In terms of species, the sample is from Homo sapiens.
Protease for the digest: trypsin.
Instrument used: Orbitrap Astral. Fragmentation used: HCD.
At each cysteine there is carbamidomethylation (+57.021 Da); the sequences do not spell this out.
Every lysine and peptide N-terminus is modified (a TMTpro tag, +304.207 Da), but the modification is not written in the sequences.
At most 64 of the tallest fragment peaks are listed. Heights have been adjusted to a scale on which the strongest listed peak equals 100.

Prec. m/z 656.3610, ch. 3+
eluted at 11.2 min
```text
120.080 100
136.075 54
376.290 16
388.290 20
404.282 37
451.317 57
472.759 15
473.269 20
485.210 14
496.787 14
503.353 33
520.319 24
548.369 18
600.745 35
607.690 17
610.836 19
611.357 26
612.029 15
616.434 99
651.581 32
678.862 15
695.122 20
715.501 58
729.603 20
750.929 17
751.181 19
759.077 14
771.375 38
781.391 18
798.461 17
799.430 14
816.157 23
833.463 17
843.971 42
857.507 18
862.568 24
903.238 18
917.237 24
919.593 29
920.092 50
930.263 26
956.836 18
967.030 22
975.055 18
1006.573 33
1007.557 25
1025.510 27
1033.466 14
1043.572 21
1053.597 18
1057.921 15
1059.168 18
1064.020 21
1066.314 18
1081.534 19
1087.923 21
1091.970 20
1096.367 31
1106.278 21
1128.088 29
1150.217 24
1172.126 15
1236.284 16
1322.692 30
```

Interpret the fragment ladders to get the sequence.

Charge 3+ and m/z 656.3610 put the neutral mass of the precursor at 1966.061 Da.

From the C-terminus, the y series, with water plus one proton (19.018) as its origin:
y1 451.317: +432.299 = K(+304.21)
y2 611.357: +160.040 = C(+57.02)
y3 771.375: +160.018 = C(+57.02)
Step from the last y ion to MH+: 1195.69 = a gap of unknown composition

Starting from a proton (1.007), the b series reads from the N-terminus:
b1 404.282: +403.275 = V with the terminal +304.21
b2 503.353: +99.071 = V
b3 616.434: +113.081 = L/I
b4 715.501: +99.067 = V
b5 862.568: +147.067 = F
b6 919.593: +57.025 = G

Across the two ladders, b 919.593 to the complement of y 771.375: 277.11 = a mass that would fit N + Y

Combined: VVLVFG(277.11 Da)CCK. These steps give only the mass of each gap. L is written for L/I.

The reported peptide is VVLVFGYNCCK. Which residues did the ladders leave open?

YN weighs 277.106, for the gap of 277.11.
The whole peptide comes to 1966.067 Da, against 1966.061 measured.

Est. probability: 0.99
Peak assignments:
120.080	imm F
136.075	imm Y
376.290	a1
404.282	b1
451.317	y1
503.353	b2
611.357	y2
616.434	b3
715.501	b4
771.375	y3
862.568	b5
919.593	b6